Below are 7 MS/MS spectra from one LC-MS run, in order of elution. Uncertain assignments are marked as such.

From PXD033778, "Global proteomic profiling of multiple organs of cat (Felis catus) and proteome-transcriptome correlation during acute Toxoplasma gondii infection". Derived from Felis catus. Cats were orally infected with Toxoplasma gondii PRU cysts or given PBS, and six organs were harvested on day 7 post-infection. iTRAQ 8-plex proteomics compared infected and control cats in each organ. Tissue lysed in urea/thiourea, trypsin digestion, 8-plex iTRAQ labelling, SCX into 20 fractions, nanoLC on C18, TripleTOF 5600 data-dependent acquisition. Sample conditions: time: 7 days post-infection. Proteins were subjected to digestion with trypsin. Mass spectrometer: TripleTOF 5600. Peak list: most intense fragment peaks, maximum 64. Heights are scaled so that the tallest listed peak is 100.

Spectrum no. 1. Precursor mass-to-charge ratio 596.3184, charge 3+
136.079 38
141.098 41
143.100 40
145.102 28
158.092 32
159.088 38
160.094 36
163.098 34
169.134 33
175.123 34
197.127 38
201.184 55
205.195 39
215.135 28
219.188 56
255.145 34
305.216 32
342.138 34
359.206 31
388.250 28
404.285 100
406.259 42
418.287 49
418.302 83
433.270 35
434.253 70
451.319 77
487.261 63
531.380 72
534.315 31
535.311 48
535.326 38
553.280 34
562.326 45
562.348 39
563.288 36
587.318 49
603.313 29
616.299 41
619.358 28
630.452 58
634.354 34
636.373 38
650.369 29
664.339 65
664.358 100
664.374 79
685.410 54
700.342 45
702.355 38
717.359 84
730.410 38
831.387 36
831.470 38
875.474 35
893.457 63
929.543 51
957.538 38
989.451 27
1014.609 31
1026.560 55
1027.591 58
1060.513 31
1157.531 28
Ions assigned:
404.285 b1
664.358 b3
717.359 y6
487.261 y4
1026.560 y9
929.543 a6
616.299 y5
636.373 a3
535.326 b2
957.538 b6
255.145 y2-NH3
158.092 y1-NH3
305.216 cleaved tag
359.206 y3
Candidate: [iTRAQ8plex]-VMEPPVITEQSPR
Confidence in the match: 99%

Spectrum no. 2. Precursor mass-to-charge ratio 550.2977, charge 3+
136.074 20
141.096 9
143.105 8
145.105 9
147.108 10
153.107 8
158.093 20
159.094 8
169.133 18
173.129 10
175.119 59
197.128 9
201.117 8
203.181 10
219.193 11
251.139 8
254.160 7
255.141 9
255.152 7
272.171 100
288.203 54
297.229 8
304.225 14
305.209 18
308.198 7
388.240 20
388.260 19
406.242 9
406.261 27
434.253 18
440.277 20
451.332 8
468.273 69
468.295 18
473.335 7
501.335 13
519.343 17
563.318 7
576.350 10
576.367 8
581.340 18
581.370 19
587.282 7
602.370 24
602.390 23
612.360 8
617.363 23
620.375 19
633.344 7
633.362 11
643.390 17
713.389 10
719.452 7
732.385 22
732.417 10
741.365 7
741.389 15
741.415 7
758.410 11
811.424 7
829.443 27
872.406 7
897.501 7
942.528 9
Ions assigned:
175.119 y1
406.261 a1
158.093 y1-NH3
434.253 b1
633.344 b3
587.282 y5-NH3
Candidate: [iTRAQ8plex]-EQALADLNSVER
Confidence in the match: 60%
Not ruled out: [iTRAQ8plex]-YIPVEDLQDPR (prob. 15%); other (prob. 25%)

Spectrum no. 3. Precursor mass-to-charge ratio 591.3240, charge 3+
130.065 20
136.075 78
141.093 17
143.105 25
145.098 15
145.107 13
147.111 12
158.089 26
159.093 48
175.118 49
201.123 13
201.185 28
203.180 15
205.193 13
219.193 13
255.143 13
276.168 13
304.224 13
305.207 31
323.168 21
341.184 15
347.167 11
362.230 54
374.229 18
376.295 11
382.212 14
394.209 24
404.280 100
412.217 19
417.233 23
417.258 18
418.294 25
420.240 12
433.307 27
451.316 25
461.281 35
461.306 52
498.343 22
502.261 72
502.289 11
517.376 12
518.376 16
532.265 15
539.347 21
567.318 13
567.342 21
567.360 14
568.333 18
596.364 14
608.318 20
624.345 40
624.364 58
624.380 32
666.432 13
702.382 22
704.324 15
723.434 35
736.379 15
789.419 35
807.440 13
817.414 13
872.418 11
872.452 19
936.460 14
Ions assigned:
136.075 Imm-Y
624.364 b3
362.230 b1
461.306 b2
175.118 y1
723.434 b4
789.419 y7
433.307 a2
158.089 y1-NH3
702.382 y6
872.452 y8-CH4SO
532.265 y4
596.364 a3
936.460 y8
Candidate: [iTRAQ8plex]-GVYVLM[Oxidation]SGLDLER
Confidence in the match: 99%

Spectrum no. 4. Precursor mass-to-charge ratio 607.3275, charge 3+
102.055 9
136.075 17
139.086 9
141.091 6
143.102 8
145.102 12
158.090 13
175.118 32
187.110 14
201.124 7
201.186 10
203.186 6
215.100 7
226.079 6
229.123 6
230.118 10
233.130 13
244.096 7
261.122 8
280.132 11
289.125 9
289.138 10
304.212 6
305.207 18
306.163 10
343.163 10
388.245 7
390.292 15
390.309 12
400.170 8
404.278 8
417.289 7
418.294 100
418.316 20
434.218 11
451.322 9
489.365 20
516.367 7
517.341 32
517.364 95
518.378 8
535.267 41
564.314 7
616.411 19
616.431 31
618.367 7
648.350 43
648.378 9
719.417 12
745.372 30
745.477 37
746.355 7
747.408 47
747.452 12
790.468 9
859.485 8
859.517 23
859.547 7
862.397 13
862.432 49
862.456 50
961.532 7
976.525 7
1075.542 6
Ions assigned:
175.118 y1
745.372 y5
136.075 Imm-Y
158.090 y1-NH3
719.417 b4
790.468 b5
102.055 Imm-E
404.278 b1
976.525 b7
Candidate: [iTRAQ8plex]-VSDLAEGVPYYFR
Confidence in the match: 90%

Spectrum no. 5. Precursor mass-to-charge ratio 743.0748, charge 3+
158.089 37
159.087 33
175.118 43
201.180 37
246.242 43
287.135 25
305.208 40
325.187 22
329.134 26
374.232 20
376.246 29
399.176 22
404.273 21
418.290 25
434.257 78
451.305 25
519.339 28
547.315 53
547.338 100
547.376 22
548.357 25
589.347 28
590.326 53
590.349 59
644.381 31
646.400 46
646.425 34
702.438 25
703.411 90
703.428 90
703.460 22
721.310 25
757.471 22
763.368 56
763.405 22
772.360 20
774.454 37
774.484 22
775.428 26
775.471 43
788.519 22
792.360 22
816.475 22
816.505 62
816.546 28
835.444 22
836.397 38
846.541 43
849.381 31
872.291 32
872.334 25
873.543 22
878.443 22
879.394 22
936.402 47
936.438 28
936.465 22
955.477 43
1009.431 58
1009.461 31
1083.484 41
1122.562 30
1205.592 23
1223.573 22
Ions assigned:
703.428 b4
816.505 b5
590.349 b3
936.402 y9
175.118 y1
1083.484 y10
305.208 cleaved tag
158.089 y1-NH3
849.381 y8
418.290 b1
792.360 y7
Candidate: [iTRAQ8plex]-LGDLLISQFSGASAEQMR
Confidence in the match: 99%

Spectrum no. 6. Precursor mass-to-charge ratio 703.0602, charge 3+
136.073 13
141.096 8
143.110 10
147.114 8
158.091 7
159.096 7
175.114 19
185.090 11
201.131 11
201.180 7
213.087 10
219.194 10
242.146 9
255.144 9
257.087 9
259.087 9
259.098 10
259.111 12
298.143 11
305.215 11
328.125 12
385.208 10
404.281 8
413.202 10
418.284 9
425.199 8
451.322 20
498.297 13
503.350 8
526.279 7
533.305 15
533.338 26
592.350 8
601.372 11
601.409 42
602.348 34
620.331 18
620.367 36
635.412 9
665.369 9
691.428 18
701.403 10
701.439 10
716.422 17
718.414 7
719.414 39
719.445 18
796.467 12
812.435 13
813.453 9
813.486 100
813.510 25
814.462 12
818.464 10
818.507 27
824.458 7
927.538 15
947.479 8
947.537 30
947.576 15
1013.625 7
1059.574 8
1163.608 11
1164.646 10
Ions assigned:
813.486 y7
601.409 y5
719.414 b4
620.367 b3
602.348 b3-H2O
947.537 b6
818.507 b5
691.428 a4
716.422 y6
498.297 y9-H2O++
796.467 y7-NH3
1163.608 b8-H2O
305.215 cleaved tag
413.202 internal-SIPD
213.087 internal-PD
701.403 b4-H2O
592.350 a3
158.091 y1-NH3
Candidate: [iTRAQ8plex]-LDSVVEFSIPDSLLIR
Confidence in the match: 90%

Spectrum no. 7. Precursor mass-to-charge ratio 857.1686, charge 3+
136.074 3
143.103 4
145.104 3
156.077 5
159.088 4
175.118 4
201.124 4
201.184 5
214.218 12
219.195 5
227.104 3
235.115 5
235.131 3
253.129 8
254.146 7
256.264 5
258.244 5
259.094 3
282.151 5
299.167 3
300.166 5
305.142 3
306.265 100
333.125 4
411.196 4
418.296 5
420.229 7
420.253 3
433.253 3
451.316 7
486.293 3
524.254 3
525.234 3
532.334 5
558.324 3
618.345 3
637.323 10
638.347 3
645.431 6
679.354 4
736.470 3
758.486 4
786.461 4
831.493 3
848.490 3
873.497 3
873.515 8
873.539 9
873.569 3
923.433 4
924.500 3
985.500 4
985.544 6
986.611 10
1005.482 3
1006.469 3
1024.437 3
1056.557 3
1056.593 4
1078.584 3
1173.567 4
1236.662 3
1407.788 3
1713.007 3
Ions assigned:
986.611 b7
873.539 b6
645.431 b4
985.544 y9
532.334 b3
175.118 y1
1056.593 y10
Candidate: [iTRAQ8plex]-GAVLLDLPETSLAGVANQLLDR
Confidence in the match: 90%